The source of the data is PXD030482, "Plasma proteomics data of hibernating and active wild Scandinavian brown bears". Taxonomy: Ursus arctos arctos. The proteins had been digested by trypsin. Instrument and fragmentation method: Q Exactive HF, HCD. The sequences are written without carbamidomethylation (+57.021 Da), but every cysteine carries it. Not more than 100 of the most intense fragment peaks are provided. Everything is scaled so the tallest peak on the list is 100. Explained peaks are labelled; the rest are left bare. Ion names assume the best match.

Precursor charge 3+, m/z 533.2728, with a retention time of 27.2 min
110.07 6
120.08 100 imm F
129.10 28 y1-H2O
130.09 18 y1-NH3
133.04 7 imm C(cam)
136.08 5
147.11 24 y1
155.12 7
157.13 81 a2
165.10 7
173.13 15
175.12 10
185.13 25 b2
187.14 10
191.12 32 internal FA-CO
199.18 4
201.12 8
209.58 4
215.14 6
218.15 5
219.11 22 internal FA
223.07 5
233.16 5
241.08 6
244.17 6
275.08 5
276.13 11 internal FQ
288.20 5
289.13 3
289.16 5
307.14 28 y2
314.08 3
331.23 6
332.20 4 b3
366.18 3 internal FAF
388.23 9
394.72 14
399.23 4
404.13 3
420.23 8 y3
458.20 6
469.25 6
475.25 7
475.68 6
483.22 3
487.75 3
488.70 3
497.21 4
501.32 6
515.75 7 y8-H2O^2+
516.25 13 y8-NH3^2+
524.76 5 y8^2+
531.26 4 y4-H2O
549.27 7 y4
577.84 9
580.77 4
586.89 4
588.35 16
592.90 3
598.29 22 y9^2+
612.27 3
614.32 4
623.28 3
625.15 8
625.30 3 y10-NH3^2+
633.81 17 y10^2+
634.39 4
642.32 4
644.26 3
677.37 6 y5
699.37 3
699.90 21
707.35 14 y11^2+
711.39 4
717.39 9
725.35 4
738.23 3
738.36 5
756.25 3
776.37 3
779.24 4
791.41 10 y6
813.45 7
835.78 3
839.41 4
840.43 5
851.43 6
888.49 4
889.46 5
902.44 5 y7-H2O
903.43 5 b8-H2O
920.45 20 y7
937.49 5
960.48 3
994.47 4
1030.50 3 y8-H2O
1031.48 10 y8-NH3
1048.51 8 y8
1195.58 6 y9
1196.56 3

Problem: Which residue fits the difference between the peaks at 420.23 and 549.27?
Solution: Observed difference: 129.04. Matching residue: glutamate (E). Residue mass: 129.04.

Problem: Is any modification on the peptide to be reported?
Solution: No modification to report.

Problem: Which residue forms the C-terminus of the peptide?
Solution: That is lysine (K).

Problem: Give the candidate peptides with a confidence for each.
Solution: ALFAFQENKEICK
Conf.: 99%

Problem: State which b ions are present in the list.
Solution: b2 and b3.

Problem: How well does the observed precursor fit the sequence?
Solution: Theoretical m/z 533.2729; mass error -0.3 ppm.

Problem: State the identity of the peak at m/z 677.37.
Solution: The ion at m/z 677.37 is y5, corresponding to the last 5 residues (KEICK), charge 1+.